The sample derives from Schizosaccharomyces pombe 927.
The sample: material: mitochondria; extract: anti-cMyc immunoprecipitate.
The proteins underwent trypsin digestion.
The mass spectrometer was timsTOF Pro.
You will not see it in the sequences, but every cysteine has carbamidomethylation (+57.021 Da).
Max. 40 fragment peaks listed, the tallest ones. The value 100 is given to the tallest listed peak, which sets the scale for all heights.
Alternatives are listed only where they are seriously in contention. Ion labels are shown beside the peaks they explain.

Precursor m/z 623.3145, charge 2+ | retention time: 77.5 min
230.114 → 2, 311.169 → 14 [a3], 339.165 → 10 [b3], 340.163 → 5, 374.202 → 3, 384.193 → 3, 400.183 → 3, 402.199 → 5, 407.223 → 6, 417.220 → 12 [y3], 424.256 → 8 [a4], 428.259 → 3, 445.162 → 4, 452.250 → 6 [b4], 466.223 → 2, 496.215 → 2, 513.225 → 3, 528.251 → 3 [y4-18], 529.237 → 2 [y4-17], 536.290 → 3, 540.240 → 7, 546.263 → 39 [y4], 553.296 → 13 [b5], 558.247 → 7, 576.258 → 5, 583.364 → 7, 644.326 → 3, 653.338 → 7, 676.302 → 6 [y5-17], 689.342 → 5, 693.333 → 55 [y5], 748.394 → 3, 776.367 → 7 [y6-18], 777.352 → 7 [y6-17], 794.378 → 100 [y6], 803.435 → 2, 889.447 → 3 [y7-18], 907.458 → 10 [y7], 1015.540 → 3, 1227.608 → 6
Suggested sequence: [Gln->pyro-Glu]-QNLLTFENQR, probability 99%
Molecular formula: C54H84N16O18
Precursor mass error: -0.4 ppm
Bonds covered: 5 of 9
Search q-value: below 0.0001
Protein: Phosphatidate cytidylyltransferase, mitochondrial (tam41, O74339)
Residues: 41-50
Taxon: Schizosaccharomyces pombe
Measured neutral mass: 1244.614 Da